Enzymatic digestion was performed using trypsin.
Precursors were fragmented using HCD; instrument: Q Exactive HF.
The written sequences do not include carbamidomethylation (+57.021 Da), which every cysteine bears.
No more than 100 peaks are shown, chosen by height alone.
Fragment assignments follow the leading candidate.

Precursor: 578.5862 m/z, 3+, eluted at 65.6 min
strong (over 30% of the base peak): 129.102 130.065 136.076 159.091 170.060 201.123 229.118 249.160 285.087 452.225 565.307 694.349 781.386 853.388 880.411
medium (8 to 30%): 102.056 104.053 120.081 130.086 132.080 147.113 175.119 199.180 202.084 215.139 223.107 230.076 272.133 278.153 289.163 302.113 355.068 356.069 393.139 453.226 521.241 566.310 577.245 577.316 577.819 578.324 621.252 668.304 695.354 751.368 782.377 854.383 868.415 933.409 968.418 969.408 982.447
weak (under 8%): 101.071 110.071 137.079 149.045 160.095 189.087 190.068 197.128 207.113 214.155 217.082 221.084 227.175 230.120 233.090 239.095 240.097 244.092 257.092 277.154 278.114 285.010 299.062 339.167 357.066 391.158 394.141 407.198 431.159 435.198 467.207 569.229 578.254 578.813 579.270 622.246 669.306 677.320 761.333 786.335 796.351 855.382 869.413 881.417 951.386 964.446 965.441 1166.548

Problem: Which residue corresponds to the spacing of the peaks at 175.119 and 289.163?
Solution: The separation is 114.044, consistent with asparagine (N) at residue mass 114.043.

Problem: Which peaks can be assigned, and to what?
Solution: 175.119 is y1 | 289.163 is y2 | 452.225 is y3 | 565.307 is y4 | 694.349 is y5 | 781.386 is y6 | 868.415 is y7 | 982.447 is y8 | 229.118 is b2 | 621.252 is b5 | 272.133 is y2-NH3 | 435.198 is y3-NH3 | 677.320 is y5-NH3 | 339.167 is y5-NH3²⁺ | 964.446 is y8-H2O | 965.441 is y8-NH3 | 201.123 is a2 | 393.139 is int YND | 102.056 is immonium E | 104.053 is immonium M | 136.076 is immonium Y | 137.079 is immonium Y 13C | 230.120 is b2 13C | 394.141 is int YND 13C | 453.226 is y3 13C | 566.310 is y4 13C | 695.354 is y5 13C | 869.413 is y7 13C

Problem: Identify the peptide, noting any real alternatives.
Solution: VEYNDMNSSELYNR [high]

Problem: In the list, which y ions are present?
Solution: y1, y2, y3, y4, y5, y6, y7 and y8.